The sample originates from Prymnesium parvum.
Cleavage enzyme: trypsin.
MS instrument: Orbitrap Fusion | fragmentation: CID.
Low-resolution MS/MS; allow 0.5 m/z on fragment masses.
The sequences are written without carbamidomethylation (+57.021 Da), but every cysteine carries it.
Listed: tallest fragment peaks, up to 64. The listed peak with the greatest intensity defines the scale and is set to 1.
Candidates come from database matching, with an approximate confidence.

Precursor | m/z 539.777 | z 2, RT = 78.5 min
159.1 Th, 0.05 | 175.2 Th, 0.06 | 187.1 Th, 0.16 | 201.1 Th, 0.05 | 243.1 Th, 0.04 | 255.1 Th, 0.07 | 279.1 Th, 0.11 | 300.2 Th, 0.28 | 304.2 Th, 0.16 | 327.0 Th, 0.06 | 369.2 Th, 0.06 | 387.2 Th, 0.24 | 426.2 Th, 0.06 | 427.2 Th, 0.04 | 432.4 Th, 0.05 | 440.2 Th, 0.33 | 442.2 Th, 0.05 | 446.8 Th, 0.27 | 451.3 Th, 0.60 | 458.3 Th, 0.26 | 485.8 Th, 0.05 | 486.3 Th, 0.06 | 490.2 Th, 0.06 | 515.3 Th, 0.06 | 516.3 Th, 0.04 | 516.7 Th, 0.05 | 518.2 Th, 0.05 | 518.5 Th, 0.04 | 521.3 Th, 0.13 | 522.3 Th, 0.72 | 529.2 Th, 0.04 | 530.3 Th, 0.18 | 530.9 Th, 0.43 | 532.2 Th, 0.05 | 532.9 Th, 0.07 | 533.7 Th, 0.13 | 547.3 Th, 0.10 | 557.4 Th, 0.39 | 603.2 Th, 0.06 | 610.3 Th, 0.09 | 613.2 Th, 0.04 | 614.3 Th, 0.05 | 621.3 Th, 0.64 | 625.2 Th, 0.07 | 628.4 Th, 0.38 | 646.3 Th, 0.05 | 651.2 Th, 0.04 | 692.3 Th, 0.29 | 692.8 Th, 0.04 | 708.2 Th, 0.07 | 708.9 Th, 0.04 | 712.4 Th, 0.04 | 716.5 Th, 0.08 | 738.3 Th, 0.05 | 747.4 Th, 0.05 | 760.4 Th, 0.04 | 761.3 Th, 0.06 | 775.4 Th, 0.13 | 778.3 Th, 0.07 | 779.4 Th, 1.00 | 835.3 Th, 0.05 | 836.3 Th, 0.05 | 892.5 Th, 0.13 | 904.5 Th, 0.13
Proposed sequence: DALSAVAFER
Assignment confidence: 0.99
Close rivals: nothing close
Modified residues: none
Bonds covered: 8 of 9
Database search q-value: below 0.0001
From protein: Selenoprotein T (AB1Y20_000715, A0AB34K9W6)
Precursor neutral mass: 1077.539 Da
Residues whose order the peaks leave open: D1-A2
Fragment assignments: 159.1 is a2, 175.2 is y1, 187.1 is b2, 300.2 is b3, 304.2 is y2, 369.2 is b4-H2O, 387.2 is b4, 440.2 is b5-H2O, 446.8 is y8^2, 451.3 is y3, 458.3 is b5, 522.3 is y4, 530.9 is precursor-H2O^2, 557.4 is b6, 610.3 is b7-H2O, 621.3 is y5, 628.4 is b7, 692.3 is y6, 747.4 is a8, 775.4 is b8, 779.4 is y7, 892.5 is y8, 904.5 is b9